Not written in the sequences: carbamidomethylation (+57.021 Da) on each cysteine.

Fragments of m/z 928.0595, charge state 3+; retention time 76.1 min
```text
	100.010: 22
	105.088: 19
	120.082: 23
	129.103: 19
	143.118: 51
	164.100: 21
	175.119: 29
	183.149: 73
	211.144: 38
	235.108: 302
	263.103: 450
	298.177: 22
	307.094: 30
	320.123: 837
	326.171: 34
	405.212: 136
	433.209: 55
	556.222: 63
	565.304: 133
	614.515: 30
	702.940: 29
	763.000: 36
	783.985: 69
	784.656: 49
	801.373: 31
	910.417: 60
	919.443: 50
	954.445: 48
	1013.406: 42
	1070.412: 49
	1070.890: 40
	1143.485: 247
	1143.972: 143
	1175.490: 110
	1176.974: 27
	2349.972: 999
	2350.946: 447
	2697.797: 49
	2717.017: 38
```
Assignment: DFGIPIDDDSKEDYM(+15.99)DTEDYLNR (0.90)
Modifications: oxidation on M15
Precursor error: -1.2 ppm
Explained intensity: 73%
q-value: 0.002
Protein match: Dynein heavy chain at 16F (Dhc16F, Q9VWZ3)
Location: 707-729
What each peak is:
```text
	100.010: 22 <?>
	105.088: 19 <?>
	120.082: 23 <imm F>
	129.103: 19 <?>
	143.118: 51 <?>
	164.100: 21 <?>
	175.119: 29 <y(1)>
	183.149: 73 <IP-CO internal>
	211.144: 38 <IP internal>
	235.108: 302 <a(2)>
	263.103: 450 <b(2)>
	298.177: 22 <?>
	307.094: 30 <?>
	320.123: 837 <b(3)>
	326.171: 34 <PID internal>
	405.212: 136 <a(4)>
	433.209: 55 <b(4)>
	556.222: 63 <PIDDD internal>
	565.304: 133 <y(4)>
	614.515: 30 <?>
	702.940: 29 <?>
	763.000: 36 <?>
	783.985: 69 <?>
	784.656: 49 <?>
	801.373: 31 <?>
	910.417: 60 <y(7)>
	919.443: 50 <?>
	954.445: 48 <?>
	1013.406: 42 <?>
	1070.412: 49 <y(17)++>
	1070.890: 40 <?>
	1143.485: 247 <y(19)-CH4SO++>
	1143.972: 143 <?>
	1175.490: 110 <y(19)++>
	1176.974: 27 <?>
	2349.972: 999 <y(19)>
	2350.946: 447 <?>
	2697.797: 49 <?>
	2717.017: 38 <?>
```

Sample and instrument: The sample was taken from Drosophila melanogaster. Proteomic analysis of sperm isolated from seminal vesicles of Drosophila melanogaster males to expand the sperm proteome. Sperm came from 7-day-old virgin and mated males, about 300 males pooled per replicate, with two biological replicates per condition planned. Sample details: strain: w1118; material: sperm from seminal vesicles; time: 7 days old; medium: cornmeal medium. The peptides result from digestion with trypsin. The data come from Q Exactive.